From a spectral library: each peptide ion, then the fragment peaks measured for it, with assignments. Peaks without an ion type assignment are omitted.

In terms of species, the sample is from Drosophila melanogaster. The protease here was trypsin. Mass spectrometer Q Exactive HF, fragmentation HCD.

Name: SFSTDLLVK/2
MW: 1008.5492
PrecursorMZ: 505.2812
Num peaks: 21
84.081 2 immonium K-NH3
86.097 3 immonium L/I
120.081 21 immonium F
129.103 4 y_1-H2O
130.086 3 y_1-NH3
147.113 6 y_1
207.113 100 a_2
227.175 1 int. LL
229.119 2 int. DL
235.108 11 b_2
246.181 8 y_2
286.103 2 int. STD-H2O
304.113 7 int. STD
330.167 3 int. TDL
342.204 3 int. DLL
359.264 3 y_3
417.198 9 int. STDL
472.350 5 y_4
587.380 3 y_5
688.429 5 y_6
775.456 22 y_7
Assignment confidence: confident